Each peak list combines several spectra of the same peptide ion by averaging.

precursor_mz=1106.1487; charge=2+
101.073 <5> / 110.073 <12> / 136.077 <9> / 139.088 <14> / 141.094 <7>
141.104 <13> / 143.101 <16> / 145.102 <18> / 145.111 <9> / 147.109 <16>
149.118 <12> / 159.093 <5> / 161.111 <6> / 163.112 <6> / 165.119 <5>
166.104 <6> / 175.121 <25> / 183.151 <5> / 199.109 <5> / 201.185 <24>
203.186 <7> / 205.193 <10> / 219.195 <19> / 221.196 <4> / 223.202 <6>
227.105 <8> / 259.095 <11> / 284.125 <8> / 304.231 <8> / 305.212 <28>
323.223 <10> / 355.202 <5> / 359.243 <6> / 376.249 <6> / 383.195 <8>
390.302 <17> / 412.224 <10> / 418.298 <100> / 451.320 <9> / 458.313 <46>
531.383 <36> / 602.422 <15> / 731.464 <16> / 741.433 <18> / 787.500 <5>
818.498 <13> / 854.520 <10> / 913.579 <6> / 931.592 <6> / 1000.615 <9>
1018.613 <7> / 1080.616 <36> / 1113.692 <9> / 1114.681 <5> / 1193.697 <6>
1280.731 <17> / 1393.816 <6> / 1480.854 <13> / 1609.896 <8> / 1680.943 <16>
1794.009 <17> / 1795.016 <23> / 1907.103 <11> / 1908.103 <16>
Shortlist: {"[iTRAQ8plex]-IIAESISLPEIPADVLAR": "99%"}
Formula: C93[13C]7H171N24[15N]O30
Bond coverage: 13 of 17
Organism: Escherichia coli
Fragment assignments:
101.073 <5> "?" / 110.073 <12> "?" / 136.077 <9> "?" / 139.088 <14> "?" / 141.094 <7> "?"
141.104 <13> "?" / 143.101 <16> "?" / 145.102 <18> "?" / 145.111 <9> "?" / 147.109 <16> "?"
149.118 <12> "?" / 159.093 <5> "?" / 161.111 <6> "?" / 163.112 <6> "?" / 165.119 <5> "?"
166.104 <6> "?" / 175.121 <25> "y1" / 183.151 <5> "?" / 199.109 <5> "int(PE-28)" / 201.185 <24> "?"
203.186 <7> "?" / 205.193 <10> "?" / 219.195 <19> "?" / 221.196 <4> "?" / 223.202 <6> "?"
227.105 <8> "int(PE)" / 259.095 <11> "?" / 284.125 <8> "int(PAD)" / 304.231 <8> "?" / 305.212 <28> "cleaved tag"
323.223 <10> "?" / 355.202 <5> "?" / 359.243 <6> "y3" / 376.249 <6> "?" / 383.195 <8> "int(PADV)"
390.302 <17> "a1" / 412.224 <10> "?" / 418.298 <100> "b1" / 451.320 <9> "?" / 458.313 <46> "y4"
531.383 <36> "b2" / 602.422 <15> "b3" / 731.464 <16> "b4" / 741.433 <18> "y7" / 787.500 <5> "?"
818.498 <13> "b5" / 854.520 <10> "y8" / 913.579 <6> "b6-18" / 931.592 <6> "b6" / 1000.615 <9> "b7-18"
1018.613 <7> "b7" / 1080.616 <36> "y10" / 1113.692 <9> "b8-18" / 1114.681 <5> "b8-18 iso1" / 1193.697 <6> "y11"
1280.731 <17> "y12" / 1393.816 <6> "y13" / 1480.854 <13> "y14" / 1609.896 <8> "y15" / 1680.943 <16> "y16"
1794.009 <17> "y17" / 1795.016 <23> "y17 iso1" / 1907.103 <11> "?" / 1908.103 <16> "?"

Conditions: This one is from Escherichia coli. Fragmentation | HCD.